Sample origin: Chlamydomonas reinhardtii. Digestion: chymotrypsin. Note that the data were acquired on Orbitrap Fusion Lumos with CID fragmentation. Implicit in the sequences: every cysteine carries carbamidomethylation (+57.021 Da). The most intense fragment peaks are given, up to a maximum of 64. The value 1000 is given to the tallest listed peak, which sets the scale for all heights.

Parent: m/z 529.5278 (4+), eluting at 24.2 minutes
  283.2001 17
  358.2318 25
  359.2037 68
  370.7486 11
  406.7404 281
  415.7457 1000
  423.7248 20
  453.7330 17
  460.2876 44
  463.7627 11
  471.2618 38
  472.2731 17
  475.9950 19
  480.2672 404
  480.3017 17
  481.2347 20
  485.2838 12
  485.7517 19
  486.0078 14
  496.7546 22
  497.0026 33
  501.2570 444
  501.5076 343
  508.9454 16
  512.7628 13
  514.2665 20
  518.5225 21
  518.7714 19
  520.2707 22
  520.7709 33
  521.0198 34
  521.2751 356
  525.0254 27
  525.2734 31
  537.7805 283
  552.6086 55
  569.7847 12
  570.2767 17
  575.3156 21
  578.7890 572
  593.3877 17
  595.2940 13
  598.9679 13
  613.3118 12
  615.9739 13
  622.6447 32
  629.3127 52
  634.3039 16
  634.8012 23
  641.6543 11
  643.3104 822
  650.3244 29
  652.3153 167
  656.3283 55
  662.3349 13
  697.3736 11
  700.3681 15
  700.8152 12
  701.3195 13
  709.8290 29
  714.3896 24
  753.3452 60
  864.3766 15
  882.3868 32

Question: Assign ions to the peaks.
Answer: [(460.2876, "y4"), (575.3156, "y5"), (415.7457, "y7(2+)"), (480.2672, "y8(2+)"), (537.7805, "y9(2+)"), (595.2940, "y10(2+)"), (652.3153, "y11(2+)"), (709.8290, "y12(2+)"), (753.3452, "y13(2+)"), (615.9739, "y16(3+)"), (501.2570, "y17(4+)"), (406.7404, "b7(2+)"), (463.7627, "b8(2+)"), (521.2751, "b9(2+)"), (578.7890, "b10(2+)"), (643.3104, "b11(2+)"), (514.2665, "b13(3+)"), (552.6086, "b14(3+)"), (714.3896, "y6-NH3"), (471.2618, "y8-H2O(2+)"), (701.3195, "y12-NH3(2+)"), (480.3017, "b4-NH3"), (593.3877, "b5-NH3"), (512.7628, "b9-NH3(2+)"), (569.7847, "b10-H2O(2+)"), (570.2767, "b10-NH3(2+)"), (634.3039, "b11-H2O(2+)"), (634.8012, "b11-NH3(2+)"), (525.0254, "p-H2O(4+)"), (525.2734, "p-NH3(4+)"), (501.5076, "y17(4+) iso1")]

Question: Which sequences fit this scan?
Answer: LRRALSDNDDEVRDRATL
Estimated confidence: confident